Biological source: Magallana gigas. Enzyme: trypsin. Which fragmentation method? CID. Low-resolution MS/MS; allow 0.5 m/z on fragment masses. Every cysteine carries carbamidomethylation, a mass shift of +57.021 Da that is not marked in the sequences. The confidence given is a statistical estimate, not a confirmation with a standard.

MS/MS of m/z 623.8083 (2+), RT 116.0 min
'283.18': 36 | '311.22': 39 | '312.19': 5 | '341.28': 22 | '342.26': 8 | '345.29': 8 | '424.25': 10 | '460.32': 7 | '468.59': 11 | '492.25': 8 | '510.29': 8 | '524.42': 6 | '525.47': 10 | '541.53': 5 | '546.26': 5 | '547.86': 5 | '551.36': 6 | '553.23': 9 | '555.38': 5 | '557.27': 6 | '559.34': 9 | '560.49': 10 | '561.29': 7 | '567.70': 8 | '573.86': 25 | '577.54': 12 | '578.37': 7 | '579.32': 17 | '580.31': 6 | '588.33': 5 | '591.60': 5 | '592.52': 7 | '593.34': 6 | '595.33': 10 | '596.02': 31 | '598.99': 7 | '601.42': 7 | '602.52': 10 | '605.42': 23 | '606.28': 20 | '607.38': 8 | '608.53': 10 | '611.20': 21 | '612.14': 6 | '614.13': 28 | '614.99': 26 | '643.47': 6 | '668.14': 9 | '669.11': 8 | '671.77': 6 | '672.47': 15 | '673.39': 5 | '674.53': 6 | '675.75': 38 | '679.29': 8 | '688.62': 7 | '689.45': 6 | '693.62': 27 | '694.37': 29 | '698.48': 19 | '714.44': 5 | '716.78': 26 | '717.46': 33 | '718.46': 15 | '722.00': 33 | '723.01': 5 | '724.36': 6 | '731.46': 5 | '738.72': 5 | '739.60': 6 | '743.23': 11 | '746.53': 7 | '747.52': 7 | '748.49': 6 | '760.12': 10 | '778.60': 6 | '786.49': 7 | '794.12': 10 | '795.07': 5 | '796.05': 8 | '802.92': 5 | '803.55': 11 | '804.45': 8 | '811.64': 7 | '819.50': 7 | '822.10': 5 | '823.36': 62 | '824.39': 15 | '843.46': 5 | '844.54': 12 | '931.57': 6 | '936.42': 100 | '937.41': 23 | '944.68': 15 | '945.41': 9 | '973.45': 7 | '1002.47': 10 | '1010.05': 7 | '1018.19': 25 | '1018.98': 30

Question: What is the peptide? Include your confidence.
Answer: YFIEDSFGLR, 0.99

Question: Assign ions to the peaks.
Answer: 936.42 y8 | 823.36 y7 | 311.22 b2 | 283.18 a2 | 694.37 y6 | 937.41 y8 M+1 | 579.32 y5 | 824.39 y7 M+1 | 424.25 b3 | 553.23 b4 | 492.25 y4 | 345.29 y3 | 580.31 y5 M+1

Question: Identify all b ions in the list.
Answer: b2, b3 and b4.

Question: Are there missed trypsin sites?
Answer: There are none.

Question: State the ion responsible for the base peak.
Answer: The ion y8 gives the peak at m/z 936.42; it corresponds to the last 8 residues (IEDSFGLR), charge 1+.

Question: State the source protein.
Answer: palmitoyl-CoA hydrolase (A0A8W8KZY9), residues 230 to 239 (not unique: other genes encoding it, 1).